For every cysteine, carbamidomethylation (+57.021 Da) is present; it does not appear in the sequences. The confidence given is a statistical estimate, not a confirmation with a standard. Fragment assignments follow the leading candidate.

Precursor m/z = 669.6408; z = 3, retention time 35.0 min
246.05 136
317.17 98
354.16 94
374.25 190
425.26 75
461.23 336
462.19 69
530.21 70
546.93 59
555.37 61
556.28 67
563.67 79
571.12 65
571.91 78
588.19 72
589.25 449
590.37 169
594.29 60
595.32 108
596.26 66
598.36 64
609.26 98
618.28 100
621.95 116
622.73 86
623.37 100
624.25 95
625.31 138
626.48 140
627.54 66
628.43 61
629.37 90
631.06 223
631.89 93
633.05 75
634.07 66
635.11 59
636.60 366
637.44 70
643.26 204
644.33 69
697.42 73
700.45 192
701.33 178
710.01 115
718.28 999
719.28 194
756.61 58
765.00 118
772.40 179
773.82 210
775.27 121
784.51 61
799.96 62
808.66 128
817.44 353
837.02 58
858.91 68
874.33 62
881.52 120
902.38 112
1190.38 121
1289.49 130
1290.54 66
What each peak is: 246.05 (y2 +AR), 317.17 (y3 +A), 374.25 (y4 +G), 461.23 (y5 +S), 589.25 (y6 +Q), 718.28 (y7 +E), 874.33 (y9 +GV), 618.28 (y12++ +MDD), 530.21 (b5), 643.26 (b6 +I), 772.40 (b7 +E), 1190.38 (b11), 1289.49 (b12 +V), 710.01 (b13++ +E), 773.82 (b14++ +Q), 881.52 (b17++ +SGA), 609.26 (y12-H2O++), 625.31 (b6-H2O), 765.00 (b14-H2O++), 636.60 (b12-H2O++ or b12-NH3++), 817.44 (y8 or b15++), 462.19 (y5 13C), 590.37 (y6 13C), 644.33 (b6 13C), 719.28 (y7 13C), 1290.54 (b12 13C)
Sequence: KADNTIEMDDGVEQSGAAR (secure, 99%)
Modifications: none | Elemental formula: C79H131N25O34S | Precursor error: -0.3 ppm | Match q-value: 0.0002 | Protein match: Putative retrotransposon hot spot (RHS) protein (C4B63_403g6, A0A2V2UFS7) | Residues: 379-397 | Species: Trypanosoma cruzi | Neutral mass: 2005.901 Da | Order not fixed by the main ion series: K1-T5, M8-D10, A18-R19

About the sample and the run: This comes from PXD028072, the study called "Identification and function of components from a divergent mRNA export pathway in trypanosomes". Origin (species): Trypanosoma cruzi Dm28c. Proteins were cut into peptides with trypsin. Acquisition instrument: LTQ Orbitrap XL ETD. Low-resolution MS/MS; allow 0.5 m/z on fragment masses.